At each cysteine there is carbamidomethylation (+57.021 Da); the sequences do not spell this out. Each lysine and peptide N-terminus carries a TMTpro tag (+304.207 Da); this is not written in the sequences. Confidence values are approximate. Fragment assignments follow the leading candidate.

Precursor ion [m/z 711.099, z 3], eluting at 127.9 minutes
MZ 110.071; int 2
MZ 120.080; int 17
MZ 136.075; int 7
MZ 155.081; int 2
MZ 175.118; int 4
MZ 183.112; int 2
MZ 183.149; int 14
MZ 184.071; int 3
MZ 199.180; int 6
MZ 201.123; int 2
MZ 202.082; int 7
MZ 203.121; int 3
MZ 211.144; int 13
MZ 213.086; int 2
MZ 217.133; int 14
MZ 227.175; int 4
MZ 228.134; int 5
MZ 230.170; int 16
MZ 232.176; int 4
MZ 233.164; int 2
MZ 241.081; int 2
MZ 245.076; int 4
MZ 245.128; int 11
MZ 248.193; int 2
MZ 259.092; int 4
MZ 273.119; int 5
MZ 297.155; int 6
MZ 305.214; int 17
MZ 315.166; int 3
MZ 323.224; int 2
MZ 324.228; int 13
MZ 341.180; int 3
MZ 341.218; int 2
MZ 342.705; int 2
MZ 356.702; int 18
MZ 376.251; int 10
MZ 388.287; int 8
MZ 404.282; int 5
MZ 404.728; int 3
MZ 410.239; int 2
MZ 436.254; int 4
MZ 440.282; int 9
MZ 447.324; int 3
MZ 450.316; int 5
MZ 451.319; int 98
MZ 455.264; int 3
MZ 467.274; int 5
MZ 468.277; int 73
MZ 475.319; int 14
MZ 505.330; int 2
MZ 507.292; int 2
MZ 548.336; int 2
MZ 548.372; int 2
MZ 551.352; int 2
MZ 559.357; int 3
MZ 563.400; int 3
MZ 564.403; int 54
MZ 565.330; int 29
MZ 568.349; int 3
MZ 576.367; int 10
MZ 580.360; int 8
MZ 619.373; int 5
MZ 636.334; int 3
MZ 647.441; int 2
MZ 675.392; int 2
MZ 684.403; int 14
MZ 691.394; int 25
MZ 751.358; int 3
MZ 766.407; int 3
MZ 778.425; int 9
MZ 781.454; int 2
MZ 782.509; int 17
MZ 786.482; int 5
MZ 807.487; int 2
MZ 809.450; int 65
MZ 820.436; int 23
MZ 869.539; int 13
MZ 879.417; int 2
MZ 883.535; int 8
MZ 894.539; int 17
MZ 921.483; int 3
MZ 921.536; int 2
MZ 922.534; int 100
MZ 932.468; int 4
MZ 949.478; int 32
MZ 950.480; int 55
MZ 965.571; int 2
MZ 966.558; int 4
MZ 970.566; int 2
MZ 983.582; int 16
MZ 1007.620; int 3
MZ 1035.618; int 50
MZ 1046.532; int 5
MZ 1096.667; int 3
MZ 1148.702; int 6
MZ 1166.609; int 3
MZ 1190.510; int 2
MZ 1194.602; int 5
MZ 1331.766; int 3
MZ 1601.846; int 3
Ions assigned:
y1	451.319
y2	564.403
y4	782.509
y5	869.539
y6	983.582
y7	1096.667
b1	468.277
b2	565.330
b4	809.450
b5	922.534
b6	1035.618
b7	1148.702
y6-H2O	965.571
y6-NH3	966.558
b9-H2O	1331.766
a1	440.282
a3	684.403
a4	781.454
a5	894.539
a6	1007.620
internal PI-CO	183.149
internal NS-H2O	184.071
internal IL-CO	199.180
internal NS	202.082
internal PI	211.144
internal PF-CO	217.133
internal IL	227.175
internal IN	228.134
internal PF	245.128
internal NSA	273.119
internal INS-H2O	297.155
internal INS	315.166
internal PIL	324.228
internal LIN	341.218
internal PFPI	455.264
internal PILIN	551.352
internal PFPIL	568.349
F immonium	120.080
Y immonium	136.075
tag ion	305.214
Sequence: YPFPILINSAFLK
Confidence: confident
Formula: C93[13C]14H165N17[15N]4O23; Matched intensity: 66%; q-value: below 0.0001; Source protein: Integrator complex subunit 7 (Ints7, Q7TQK1); Protein's organism: Mus musculus

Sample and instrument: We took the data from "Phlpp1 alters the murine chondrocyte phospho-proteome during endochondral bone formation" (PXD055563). organism=Mus musculus. Sample conditions: material: chondrocytes; extract: total protein (unenriched); fraction: 09. Cleaved with trypsin. Tandem mass spectra were obtained on Orbitrap Fusion Lumos.